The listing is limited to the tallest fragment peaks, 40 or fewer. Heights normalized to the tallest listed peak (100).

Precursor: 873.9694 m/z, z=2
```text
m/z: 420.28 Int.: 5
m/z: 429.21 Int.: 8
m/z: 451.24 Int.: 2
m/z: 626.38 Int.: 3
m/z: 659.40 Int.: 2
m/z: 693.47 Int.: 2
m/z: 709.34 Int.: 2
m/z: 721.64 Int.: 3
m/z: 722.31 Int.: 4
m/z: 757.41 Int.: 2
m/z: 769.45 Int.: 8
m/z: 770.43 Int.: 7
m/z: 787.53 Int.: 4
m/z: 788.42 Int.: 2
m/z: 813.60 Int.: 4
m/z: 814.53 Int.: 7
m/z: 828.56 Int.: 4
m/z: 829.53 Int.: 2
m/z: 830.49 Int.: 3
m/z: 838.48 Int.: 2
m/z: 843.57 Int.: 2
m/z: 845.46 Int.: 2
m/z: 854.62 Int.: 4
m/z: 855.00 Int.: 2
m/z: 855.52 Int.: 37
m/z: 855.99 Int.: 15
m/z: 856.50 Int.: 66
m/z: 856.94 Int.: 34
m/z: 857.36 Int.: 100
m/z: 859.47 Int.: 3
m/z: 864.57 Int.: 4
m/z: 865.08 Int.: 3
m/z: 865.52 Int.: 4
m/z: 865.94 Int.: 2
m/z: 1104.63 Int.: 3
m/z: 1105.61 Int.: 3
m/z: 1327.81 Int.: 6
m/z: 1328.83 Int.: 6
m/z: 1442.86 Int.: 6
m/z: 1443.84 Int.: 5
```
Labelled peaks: [(659.40, "y5+"), (859.47, "y7+"), (1327.81, "y11+"), (420.28, "b1+"), (1442.86, "b10-NH3+"), (865.08, "p-H2O++"), (1328.83, "y11+ iso1"), (1443.84, "b10-NH3+ iso1")]
Sequence: [iTRAQ8plex]-N[Deamidated]NLLQAELEELR
Assignment confidence: speculative
Observed mass: 1745.924 Da

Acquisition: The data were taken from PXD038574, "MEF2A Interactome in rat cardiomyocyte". Source species: Rattus norvegicus. Sample details: strain: Sprague Dawley; material: primary neonatal cardiomyocytes; treatment: anti-Flag immunoprecipitation; medium: DMEM/F12 with 10% fetal bovine serum; mixed conditions: 3 Flag-MEF2A transfected and 3 non-transfected control IPs. Proteins were subjected to digestion with trypsin. Spectra were acquired by CID fragmentation; the instrument was Orbitrap Fusion. Fragment masses are of low resolution, good to about 0.5 m/z.